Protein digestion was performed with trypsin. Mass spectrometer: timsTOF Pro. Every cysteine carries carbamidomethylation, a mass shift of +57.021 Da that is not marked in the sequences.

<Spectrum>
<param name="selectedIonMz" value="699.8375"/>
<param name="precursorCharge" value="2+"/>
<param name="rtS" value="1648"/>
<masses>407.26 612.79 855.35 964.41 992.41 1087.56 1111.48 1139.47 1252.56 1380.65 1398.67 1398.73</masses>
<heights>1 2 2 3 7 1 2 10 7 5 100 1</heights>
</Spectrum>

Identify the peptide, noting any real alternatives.
(pyro)-QAEEEREHFLK, almost certain, 99%

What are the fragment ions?
ion	m/z
y(3)	407.26
b(7)	855.35
a(8)	964.41
b(8)	992.41
y(8)	1087.56
a(9)	1111.48
b(9)	1139.47
b(10)	1252.56
precursor	1398.67

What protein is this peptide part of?
Ferritin (SAMN05444388_109126, A0A1M5S586), residues 55 to 65.

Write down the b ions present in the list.
b7, b8, b9 and b10.

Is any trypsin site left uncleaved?
1 in total, after R6.